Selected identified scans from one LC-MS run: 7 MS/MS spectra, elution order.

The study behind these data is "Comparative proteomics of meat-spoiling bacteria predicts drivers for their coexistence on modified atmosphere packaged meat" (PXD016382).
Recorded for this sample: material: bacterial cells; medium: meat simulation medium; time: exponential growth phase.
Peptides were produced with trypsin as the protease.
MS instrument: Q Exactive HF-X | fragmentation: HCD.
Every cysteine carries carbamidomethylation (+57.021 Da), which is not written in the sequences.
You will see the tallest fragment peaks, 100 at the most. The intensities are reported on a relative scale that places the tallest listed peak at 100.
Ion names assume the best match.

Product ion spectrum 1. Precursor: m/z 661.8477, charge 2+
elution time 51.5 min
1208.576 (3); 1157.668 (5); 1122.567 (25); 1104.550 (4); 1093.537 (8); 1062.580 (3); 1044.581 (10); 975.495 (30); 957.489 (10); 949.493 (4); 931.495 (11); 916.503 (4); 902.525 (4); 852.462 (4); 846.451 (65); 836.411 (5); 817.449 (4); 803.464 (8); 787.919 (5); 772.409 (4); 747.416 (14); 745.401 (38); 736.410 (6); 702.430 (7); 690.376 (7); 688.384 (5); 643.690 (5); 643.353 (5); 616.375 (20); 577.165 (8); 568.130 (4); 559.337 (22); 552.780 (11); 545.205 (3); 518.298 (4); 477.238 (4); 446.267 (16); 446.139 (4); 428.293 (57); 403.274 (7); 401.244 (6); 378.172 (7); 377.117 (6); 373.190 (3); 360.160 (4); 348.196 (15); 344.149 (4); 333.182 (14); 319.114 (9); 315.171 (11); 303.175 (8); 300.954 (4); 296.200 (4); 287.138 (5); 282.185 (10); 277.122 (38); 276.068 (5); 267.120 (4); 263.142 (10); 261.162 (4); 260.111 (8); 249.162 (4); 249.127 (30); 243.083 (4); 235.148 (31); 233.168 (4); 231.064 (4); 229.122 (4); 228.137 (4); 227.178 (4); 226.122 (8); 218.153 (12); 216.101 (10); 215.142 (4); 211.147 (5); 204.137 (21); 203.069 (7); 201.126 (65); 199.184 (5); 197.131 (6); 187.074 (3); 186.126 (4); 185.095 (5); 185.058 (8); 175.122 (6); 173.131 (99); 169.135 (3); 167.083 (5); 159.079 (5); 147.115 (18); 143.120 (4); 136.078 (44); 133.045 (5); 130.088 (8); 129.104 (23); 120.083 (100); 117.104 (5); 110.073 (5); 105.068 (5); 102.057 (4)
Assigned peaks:
147.115  y1 +K
218.153  y2 +A
428.293  y4 +PL
559.337  y5 +M
688.384  y6 +E
745.401  y7 +G
846.451  y8 +T
975.495  y9 +E
1122.567  y10 +F
201.126  b2 +SL
348.196  b3 +F
477.238  b4 +E
129.104  y1-18
130.088  y1-17
957.489  y9-18
1104.550  y10-18
552.780  y10-18^2
173.131  a2
159.079  TG internal
187.074  GE internal
211.147  PL internal
233.168  LF-28 internal
249.127  FE-28 internal
261.162  LF internal
277.122  FE internal
282.185  PLA internal
360.160  FET-18 internal
378.172  FET internal
102.057  Imm-E
120.083  Imm-F
Best candidate: SLFETGEMPLAK
P(correct): 0.99
Error: +16.7 ppm
Source protein: ATP-dependent zinc metalloprotease FtsH (ftsH, A0A4R9CGJ7)
Taxon: Carnobacterium divergens

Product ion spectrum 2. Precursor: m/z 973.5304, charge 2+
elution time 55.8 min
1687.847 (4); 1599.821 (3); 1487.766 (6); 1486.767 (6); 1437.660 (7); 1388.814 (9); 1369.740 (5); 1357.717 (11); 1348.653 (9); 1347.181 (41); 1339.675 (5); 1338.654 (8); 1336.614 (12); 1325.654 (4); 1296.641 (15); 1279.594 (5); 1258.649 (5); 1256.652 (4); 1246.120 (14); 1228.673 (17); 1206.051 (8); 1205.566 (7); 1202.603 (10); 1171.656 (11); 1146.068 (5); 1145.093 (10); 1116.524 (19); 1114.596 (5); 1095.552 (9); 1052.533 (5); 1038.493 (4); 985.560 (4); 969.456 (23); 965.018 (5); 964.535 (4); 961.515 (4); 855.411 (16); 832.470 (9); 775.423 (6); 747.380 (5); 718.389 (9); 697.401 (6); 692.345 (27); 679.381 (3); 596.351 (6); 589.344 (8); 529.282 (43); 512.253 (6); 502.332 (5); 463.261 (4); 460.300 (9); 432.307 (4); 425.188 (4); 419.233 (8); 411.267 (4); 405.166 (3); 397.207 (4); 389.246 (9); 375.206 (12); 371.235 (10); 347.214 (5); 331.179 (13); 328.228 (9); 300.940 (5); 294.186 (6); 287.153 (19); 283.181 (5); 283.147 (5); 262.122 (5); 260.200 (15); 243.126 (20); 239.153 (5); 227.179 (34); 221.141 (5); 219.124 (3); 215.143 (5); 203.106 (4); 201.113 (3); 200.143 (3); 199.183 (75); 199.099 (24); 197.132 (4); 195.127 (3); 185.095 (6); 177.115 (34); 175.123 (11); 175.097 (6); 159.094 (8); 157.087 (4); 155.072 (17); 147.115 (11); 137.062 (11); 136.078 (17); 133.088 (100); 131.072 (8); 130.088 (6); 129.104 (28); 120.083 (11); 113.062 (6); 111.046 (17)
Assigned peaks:
147.115  y1 +K
260.200  y2 +L
389.246  y3 +E
502.332  y4 +I
832.470  y7 +GSW
961.515  y8 +E
1171.656  y10 +PI
1228.673  y11 +G
1357.717  y12 +E
1486.767  y13 +E
200.143  b2 +KA
347.214  b3 +F
460.300  b4 +L
589.344  b5 +E
718.389  b6 +E
985.560  b9 +GPI
1114.596  b10 +E
1258.649  b12 +GS
129.104  y1-18
130.088  y1-17
371.235  y3-18
432.307  a4
964.535  precursor-18^2
965.018  precursor-17^2
120.083  Imm-F
159.094  Imm-W
1487.766  y13 M+1
Best candidate: KAFLEEGPIEGSWIELK
P(correct): 0.99
Error: +13.6 ppm

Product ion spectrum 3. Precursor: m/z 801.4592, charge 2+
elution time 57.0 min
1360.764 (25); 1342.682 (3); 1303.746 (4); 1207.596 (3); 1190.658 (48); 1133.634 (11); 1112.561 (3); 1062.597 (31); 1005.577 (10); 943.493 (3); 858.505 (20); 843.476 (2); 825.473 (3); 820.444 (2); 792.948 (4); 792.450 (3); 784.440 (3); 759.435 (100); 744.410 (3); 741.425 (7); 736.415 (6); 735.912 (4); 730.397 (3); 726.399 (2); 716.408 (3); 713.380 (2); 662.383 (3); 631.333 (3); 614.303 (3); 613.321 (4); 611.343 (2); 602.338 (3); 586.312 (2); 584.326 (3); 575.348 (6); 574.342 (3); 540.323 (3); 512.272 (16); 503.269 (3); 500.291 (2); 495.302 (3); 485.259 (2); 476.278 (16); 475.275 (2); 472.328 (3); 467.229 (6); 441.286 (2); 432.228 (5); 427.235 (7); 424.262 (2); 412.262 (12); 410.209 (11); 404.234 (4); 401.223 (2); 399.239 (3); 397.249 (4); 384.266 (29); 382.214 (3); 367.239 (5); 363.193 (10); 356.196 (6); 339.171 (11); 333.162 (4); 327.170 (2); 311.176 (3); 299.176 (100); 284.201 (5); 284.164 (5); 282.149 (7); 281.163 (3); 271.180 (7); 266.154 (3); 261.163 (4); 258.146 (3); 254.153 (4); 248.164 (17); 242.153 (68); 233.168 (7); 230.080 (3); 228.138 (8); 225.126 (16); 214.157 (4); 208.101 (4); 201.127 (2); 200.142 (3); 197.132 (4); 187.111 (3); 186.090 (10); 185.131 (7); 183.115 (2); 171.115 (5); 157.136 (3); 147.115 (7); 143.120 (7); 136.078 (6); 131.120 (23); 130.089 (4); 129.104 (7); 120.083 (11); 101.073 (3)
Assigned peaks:
147.115  y1 +K
248.164  y2 +T
363.193  y3 +D
476.278  y4 +L
575.348  y5 +V
662.383  y6 +S
759.435  y7 +P
858.505  y8 +V
1005.577  y9 +F
1062.597  y10 +G
1133.634  y11 +A
1190.658  y12 +G
1303.746  y13 +I
1360.764  y14 +G
242.153  b2 +IQ
299.176  b3 +G
412.262  b4 +I
540.323  b6 +GA
744.410  b8 +GF
129.104  y1-18
130.089  y1-17
741.425  y7-18
735.912  y15-18^2
225.126  b2-17
281.163  b3-18
282.149  b3-17
726.399  b8-18
825.473  b9-18
214.157  a2
271.180  a3
384.266  a4
792.450  precursor-18^2
792.948  precursor-17^2
143.120  GI-28 internal
171.115  GI internal
186.090  QG internal
187.111  SV internal
197.132  VP internal
228.138  GIG internal
266.154  VPS-18 internal
284.164  VPS internal
333.162  GAGF internal
356.196  QGIG internal
397.249  PSVL internal
401.223  GFVP internal
101.073  Imm-Q
120.083  Imm-F
736.415  y15-18^2 M+1
Best candidate: IQGIGAGFVPSVLDTK
P(correct): 0.99
Error: +13.3 ppm
Source protein: Cysteine synthase (cysK, A0A7Z8CYT5)
Taxon: Carnobacterium divergens

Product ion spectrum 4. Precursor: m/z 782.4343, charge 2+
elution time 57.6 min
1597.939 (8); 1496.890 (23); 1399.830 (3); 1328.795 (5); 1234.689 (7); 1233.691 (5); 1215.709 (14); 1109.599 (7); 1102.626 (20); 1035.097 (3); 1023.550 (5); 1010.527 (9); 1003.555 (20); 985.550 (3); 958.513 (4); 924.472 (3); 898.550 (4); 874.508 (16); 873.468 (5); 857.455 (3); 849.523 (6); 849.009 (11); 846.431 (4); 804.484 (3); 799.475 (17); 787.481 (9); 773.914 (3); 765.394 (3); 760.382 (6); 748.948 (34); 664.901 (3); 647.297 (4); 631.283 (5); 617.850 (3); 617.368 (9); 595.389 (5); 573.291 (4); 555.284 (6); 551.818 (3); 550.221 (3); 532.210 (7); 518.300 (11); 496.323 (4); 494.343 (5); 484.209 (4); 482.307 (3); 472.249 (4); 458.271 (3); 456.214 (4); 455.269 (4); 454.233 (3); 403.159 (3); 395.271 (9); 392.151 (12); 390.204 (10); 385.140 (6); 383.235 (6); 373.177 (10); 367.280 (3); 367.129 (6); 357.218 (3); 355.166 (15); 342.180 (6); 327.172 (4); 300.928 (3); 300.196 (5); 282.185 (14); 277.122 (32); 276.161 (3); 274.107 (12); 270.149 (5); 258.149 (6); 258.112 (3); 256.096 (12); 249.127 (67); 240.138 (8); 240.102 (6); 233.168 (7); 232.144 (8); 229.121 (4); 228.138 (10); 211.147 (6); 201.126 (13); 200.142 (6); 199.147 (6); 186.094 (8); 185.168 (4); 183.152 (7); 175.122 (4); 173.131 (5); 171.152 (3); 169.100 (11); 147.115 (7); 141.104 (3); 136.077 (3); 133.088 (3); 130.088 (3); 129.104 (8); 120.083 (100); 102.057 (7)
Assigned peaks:
175.122  y1 +R
232.144  y2 +G
647.297  y5 +WND
760.382  y6 +I
873.468  y7 +L
1010.527  y8 +H
1109.599  y9 +V
228.138  b2 +NL
342.180  b3 +N
455.269  b4 +I
804.484  b7 +VHL
200.142  a2
773.914  precursor-17^2
Best candidate: NLNIVHLIWNDGR
P(correct): 0.90
Error: +14.2 ppm

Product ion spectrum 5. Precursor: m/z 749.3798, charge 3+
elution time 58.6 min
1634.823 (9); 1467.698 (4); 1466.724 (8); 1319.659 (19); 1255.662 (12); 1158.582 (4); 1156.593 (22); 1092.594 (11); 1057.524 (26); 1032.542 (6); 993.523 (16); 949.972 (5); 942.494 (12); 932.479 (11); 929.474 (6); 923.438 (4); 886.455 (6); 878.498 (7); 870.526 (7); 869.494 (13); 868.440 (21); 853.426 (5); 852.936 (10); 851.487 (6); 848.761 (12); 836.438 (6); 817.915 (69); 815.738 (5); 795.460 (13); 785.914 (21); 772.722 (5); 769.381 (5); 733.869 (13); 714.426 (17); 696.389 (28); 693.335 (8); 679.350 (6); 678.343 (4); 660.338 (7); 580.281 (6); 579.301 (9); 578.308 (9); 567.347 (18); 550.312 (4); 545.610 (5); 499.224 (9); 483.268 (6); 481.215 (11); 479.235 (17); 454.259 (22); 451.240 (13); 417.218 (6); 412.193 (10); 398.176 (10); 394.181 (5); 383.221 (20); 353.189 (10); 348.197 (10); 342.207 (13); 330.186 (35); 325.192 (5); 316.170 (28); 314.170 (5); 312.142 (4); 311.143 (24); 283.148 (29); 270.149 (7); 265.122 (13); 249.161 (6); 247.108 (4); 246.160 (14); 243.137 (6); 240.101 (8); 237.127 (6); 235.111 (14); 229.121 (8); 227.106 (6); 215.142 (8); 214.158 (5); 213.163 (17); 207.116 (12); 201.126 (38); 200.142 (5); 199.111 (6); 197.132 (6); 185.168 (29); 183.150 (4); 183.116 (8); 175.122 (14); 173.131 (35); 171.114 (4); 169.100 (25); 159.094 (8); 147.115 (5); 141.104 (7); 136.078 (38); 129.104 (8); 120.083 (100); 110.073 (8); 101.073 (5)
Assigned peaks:
175.122  y1 +R
246.160  y2 +A
383.221  y3 +H
454.259  y4 +A
567.347  y5 +L
696.389  y6 +E
795.460  y7 +V
942.494  y8 +M(ox)
1057.524  y9 +D
1156.593  y10 +V
1319.659  y11 +Y
660.338  y11^2
1466.724  y12 +F
733.869  y12^2
769.381  y13^2 +A
1634.823  y14 +P
817.915  y14^2
868.440  y15^2 +T
949.972  y16^2 +Y
201.126  b2 +IS
348.197  b3 +F
550.312  y5-17
878.498  y8-64
993.523  y9-64
1092.594  y10-64
1255.662  y11-64
785.914  y14-64^2
836.438  y15-64^2
183.116  b2-18
330.186  b3-18
173.131  a2
141.104  PA-28 internal
169.100  PA internal
171.114  TP-28 internal
199.111  TP internal
207.116  SF-28 internal
215.142  EL-28 internal
229.121  VE internal
235.111  SF internal
237.127  YT-28 internal
243.137  EL internal
265.122  YT internal
270.149  TPA internal
283.148  FY-28 internal
311.143  FY internal
316.170  PAF internal
342.207  VEL internal
394.181  FYT-18 internal
398.176  SFY internal
412.193  FYT internal
417.218  TPAF internal
451.240  ELAH internal
479.235  PAFY internal
499.224  SFYT internal
578.308  PAFYV internal
693.335  PAFYVD internal
110.073  Imm-H
120.083  Imm-F
136.078  Imm-Y
Best candidate: ISFYTPAFYVDM(ox)VELAHAR
P(correct): 0.99
Error: +13.3 ppm
Source protein: Hydroxymethylglutaryl-CoA synthase (CKN69_05820, A0A2R8A2H4)
Taxon: Carnobacterium divergens

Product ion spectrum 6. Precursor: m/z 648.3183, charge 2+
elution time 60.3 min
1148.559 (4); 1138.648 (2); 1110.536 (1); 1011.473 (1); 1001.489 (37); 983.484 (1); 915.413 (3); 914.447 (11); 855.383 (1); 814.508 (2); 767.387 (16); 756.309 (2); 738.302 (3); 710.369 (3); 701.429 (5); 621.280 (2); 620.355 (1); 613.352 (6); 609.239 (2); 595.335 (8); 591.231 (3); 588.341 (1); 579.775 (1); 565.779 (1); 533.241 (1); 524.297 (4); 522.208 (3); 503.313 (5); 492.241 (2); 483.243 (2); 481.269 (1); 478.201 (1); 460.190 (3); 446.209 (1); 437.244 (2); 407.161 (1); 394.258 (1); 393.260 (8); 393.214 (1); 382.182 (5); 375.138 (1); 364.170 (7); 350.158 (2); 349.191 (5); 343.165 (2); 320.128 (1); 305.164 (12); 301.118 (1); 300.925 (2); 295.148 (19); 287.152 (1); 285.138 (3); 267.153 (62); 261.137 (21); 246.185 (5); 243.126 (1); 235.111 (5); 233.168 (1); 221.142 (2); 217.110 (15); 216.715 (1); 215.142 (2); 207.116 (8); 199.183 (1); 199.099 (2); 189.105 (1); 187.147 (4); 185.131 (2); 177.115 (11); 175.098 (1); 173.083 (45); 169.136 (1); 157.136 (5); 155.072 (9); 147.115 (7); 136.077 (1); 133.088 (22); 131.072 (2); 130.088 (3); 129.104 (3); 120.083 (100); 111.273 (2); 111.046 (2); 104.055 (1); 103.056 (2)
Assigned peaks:
147.115  y1 +K
246.185  y2 +V
524.297  y4 +MF
595.335  y5 +A
710.369  y6 +D
767.387  y7 +G
1001.489  y9 +SF
1148.559  y10 +F
295.148  b2 +FF
382.182  b3 +S
129.104  y1-18
130.088  y1-17
983.484  y9-18
492.241  y9-18^2
565.779  y10-18^2
364.170  b3-18
267.153  a2
207.116  FS-28 internal
235.111  FS internal
320.128  FGD internal
350.158  AMF internal
375.138  GDAM internal
407.161  SFGD internal
104.055  Imm-M
120.083  Imm-F
Best candidate: FFSFGDAMFVK
P(correct): 0.99
Error: +12.7 ppm
Source protein: S-adenosylmethionine:tRNA ribosyltransferase-isomerase (queA, A0AAW8RC43)
Taxon: Carnobacterium divergens

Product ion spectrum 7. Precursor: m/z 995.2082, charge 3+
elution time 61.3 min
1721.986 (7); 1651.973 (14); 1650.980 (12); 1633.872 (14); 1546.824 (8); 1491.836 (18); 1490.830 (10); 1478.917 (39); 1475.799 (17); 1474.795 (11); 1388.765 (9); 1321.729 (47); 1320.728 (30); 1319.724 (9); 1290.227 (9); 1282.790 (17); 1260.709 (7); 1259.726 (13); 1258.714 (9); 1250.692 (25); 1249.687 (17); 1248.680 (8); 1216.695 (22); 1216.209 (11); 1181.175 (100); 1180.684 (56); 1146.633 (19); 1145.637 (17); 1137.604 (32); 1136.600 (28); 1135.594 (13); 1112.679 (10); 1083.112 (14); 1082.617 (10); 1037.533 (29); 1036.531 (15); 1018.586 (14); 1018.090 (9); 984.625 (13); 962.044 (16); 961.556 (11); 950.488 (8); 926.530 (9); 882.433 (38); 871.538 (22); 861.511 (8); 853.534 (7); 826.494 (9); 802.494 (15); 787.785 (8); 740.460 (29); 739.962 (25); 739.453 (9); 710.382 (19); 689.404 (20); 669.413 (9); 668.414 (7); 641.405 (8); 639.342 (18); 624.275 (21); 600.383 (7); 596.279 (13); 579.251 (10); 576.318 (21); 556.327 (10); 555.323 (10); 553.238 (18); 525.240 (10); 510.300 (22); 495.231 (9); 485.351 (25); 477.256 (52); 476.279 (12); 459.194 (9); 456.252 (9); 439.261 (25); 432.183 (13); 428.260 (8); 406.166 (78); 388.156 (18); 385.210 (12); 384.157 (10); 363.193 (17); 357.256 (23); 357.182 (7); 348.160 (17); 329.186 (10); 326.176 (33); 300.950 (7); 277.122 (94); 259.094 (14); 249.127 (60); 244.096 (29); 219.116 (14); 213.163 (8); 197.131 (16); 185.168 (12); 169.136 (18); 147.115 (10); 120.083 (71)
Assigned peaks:
147.115  y1 +K
357.256  y3 +PI
485.351  y4 +K
600.383  y5 +D
871.538  y8 +GTL
984.625  y9 +I
1112.679  y10 +Q
1282.790  y12 +GL
1478.917  y14 +PV
739.962  y14^2
1650.980  y16 +GD
1721.986  y17 +A
861.511  y17^2
961.556  y19^2 +AE
1018.090  y20^2 +L
1082.617  y21^2 +E
1180.684  y23^2 +PV
277.122  b2 +FE
406.166  b3 +E
553.238  b4 +F
624.275  b5 +A
853.534  y8-18
388.156  b3-18
249.127  a2
525.240  a4
596.279  a5
244.096  AGD internal
326.176  PVE internal
348.160  EFA internal
385.210  LAEA internal
439.261  PVEL internal
510.300  PVELA internal
639.342  PVELAE internal
120.083  Imm-F
740.460  y14^2 M+1
1018.586  y20^2 M+1
1083.112  y21^2 M+1
1651.973  y16 M+1
Best candidate: FEEFAPVELAEAGDPVGLQIGTLDKPIK
P(correct): 0.99
Error: +14.7 ppm
Source protein: GTP cyclohydrolase 1 type 2 homolog (CKN69_09840, A0A7Z8CXW9)
Taxon: Carnobacterium divergens